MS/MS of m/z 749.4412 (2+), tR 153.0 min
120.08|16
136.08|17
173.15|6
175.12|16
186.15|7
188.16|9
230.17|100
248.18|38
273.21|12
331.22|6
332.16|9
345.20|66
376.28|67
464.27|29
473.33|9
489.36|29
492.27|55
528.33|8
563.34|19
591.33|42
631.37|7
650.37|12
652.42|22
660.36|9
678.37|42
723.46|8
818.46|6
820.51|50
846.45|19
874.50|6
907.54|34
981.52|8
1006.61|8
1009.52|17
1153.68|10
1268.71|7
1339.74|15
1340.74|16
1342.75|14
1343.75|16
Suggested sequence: [TMT6plex]-DFVSPAYLK[TMT6plex] (very strong)
Modified residues: a TMT 6/10/11-plex tag on the N-terminus and a TMT 6/10/11-plex tag on K9
Precursor error: +2.3 ppm
Share of listed intensity explained: 78%
Cleavages seen: 8 of 8
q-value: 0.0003
Protein match: Glycerophosphodiester phosphodiesterase 1 (GDE1, Q9NZC3)
Organism: Homo sapiens
Measured neutral mass: 1496.868 Da
Residues whose order the peaks leave open: none
Fragment annotation: 376.28 is y1+, 489.36 is y2+, 652.42 is y3+, 723.46 is y4+, 820.51 is y5+, 907.54 is y6+, 1006.61 is y7+, 1153.68 is y8+, 345.20 is b1+, 492.27 is b2+, 591.33 is b3+, 678.37 is b4+, 846.45 is b6+, 1009.52 is b7+, 660.36 is b4-H2O+, 464.27 is a2+, 563.34 is a3+, 650.37 is a4+, 818.46 is a6+, 981.52 is a7+, 332.16 is PAY internal, 120.08 is imm F, 136.08 is imm Y, 230.17 is cleaved tag

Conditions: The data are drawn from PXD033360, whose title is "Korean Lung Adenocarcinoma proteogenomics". The specimen is from Homo sapiens. Proteins were cut into peptides with trypsin. These are HCD spectra acquired on Q Exactive.